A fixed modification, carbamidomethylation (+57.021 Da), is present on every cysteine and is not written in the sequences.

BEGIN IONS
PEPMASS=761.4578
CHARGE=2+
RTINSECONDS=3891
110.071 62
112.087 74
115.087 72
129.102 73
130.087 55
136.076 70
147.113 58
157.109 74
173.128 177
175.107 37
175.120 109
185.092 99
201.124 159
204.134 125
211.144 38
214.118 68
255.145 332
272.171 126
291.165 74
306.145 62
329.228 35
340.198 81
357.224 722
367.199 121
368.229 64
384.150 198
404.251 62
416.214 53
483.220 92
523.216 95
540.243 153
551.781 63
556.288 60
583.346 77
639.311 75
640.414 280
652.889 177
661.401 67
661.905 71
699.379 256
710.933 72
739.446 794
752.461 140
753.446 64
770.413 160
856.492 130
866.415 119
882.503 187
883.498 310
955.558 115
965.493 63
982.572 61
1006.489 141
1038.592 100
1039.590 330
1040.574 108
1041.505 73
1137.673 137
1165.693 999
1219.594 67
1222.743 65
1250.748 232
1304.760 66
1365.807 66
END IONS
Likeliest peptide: TVRPIVSEVGVLPR (confidence 0.99)
Theoretical neutral mass: 1520.9039 Da | Mass error: -1.8 ppm | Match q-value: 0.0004 | Source protein: Polyribonucleotide nucleotidyltransferase (pnp, A0A9W6GSX5) | Protein positions: 324-337 | Neutral mass: 1520.901 Da
Marked peaks:
1165.693 → y11
357.224 → b3
255.145 → y2-NH3
640.414 → y6
1250.748 → b12
882.503 → b8
173.128 → a2
652.889 → y12-NH3^2
201.124 → b2
752.461 → precursor-H2O^2
1137.673 → b11
856.492 → y8
272.171 → y2
955.558 → y9
175.120 → y1
1038.592 → b10
340.198 → b3-NH3
583.346 → y11^2
157.109 → y1-H2O
112.087 → Imm-R-NH3
710.933 → y13^2
661.905 → y12^2 isotope
661.401 → y12^2
1304.760 → y12-NH3
368.229 → y3-NH3
211.144 → int. PI
329.228 → a3
Likely co-fragmented peptide: AFSIHVAGEEIYGK, charge 2, m/z 760.89; its peaks: y1 147.113, y2 204.134, b3 306.145, y3 367.199, b5 556.288, y9 965.493, b10 1041.505

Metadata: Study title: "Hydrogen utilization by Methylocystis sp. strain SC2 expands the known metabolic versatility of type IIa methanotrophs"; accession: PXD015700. The sample analysed here came from Methylocystis hydrogenophila. Experimental condition: strain: SC2; material: cells. Protein cleavage by trypsin. The data come from Q Exactive.